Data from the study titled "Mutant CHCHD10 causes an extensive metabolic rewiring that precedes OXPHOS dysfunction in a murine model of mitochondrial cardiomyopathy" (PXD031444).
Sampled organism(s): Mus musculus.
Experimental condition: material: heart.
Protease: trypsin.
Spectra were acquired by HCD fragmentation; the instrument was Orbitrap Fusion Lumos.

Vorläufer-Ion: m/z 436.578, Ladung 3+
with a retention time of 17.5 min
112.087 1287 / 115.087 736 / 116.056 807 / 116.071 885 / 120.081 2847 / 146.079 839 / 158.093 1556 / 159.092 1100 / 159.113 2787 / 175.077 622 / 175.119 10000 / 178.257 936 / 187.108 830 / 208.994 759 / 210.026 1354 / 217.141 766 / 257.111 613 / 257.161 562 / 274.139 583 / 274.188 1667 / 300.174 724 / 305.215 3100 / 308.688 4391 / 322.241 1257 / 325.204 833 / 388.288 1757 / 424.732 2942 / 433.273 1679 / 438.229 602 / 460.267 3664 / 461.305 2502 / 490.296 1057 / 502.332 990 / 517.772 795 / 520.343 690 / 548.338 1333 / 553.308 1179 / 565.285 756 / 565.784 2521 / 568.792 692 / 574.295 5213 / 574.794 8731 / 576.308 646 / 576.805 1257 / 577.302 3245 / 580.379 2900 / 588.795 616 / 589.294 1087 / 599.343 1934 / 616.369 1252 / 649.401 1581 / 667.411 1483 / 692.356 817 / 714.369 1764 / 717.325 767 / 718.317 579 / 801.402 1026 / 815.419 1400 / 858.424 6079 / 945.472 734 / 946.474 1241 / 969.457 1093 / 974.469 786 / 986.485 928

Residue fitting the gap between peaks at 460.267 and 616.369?
The gap equals 156.102 and corresponds to arginine (R), which has a residue mass of 156.101.

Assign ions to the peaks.
* 175.119 = y1 +R
* 274.188 = y2 +V
* 460.267 = y3 +W
* 616.369 = y4 +R
* 308.688 = y4²⁺
* 438.229 = y7²⁺ +GSD
* 433.273 = b1 +[TMTpro]-Q
* 490.296 = b2 +G
* 692.356 = b4 +SD
* 424.732 = b5²⁺ +R
* 517.772 = b6²⁺ +W
* 158.093 = y1-NH3
* 257.161 = y2-NH3
* 599.343 = y4-NH3
* 300.174 = y4-NH3²⁺
* 714.369 = y5-NH3
* 801.402 = y6-NH3
* 858.424 = y7-NH3
* 112.087 = immonium R-NH3
* 159.092 = immonium W
* 305.215 = whole tag

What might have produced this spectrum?
[TMTpro]-QGSDRWVR
Reliability: 0.99
Other candidates: none

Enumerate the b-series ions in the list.
b1, b2, b4, b5 and b6.

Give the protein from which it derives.
Titin (Ttn, A2ASS6), residues 29684 to 29691.

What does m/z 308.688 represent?
At m/z 308.688: y4²⁺, corresponding to the last 4 residues (RWVR), charge 2+.